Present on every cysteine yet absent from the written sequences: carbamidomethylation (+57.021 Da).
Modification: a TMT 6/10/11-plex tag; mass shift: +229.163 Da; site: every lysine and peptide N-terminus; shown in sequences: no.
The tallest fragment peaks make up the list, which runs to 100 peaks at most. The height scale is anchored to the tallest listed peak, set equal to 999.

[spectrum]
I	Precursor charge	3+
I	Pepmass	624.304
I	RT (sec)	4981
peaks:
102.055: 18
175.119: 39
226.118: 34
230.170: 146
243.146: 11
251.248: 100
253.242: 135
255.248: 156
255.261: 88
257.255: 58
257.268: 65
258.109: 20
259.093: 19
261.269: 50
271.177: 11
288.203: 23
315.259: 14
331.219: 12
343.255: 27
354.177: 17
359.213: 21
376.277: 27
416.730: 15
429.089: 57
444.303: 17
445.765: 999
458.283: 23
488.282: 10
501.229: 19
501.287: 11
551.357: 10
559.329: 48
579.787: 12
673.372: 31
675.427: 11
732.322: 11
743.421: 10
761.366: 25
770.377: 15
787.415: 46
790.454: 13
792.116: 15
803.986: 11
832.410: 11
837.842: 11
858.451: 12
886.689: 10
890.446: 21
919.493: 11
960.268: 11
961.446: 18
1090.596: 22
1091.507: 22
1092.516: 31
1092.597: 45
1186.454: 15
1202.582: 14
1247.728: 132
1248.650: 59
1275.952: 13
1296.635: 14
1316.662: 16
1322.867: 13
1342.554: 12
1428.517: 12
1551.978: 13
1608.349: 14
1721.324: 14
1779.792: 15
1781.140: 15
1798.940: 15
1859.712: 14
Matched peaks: 102.055 -> immonium E, 230.170 -> cleaved tag, 258.109 -> y2-18, 259.093 -> y2-17, 315.259 -> a1, 343.255 -> b1, 444.303 -> b2, 501.229 -> y4, 559.329 -> b3, 673.372 -> b4, 770.377 -> y7, 787.415 -> b5, 858.451 -> b6, 1202.582 -> b9
Top hit: ITDNNANETPAPQQE (90%)
PTMs: only the fixed ones
Chemical formula: C74[13C]4H124N21[15N]O31
Calculated monoisotopic mass: 1869.8907 Da
Matched intensity: 14%
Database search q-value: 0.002
Residues the ladder does not order: N7-E8, P10-A11, P12-E15

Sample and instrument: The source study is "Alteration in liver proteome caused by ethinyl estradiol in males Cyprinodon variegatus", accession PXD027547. Sample source (organism): Cyprinodon variegatus. The digesting enzyme was trypsin. Data acquired on LTQ Orbitrap Elite.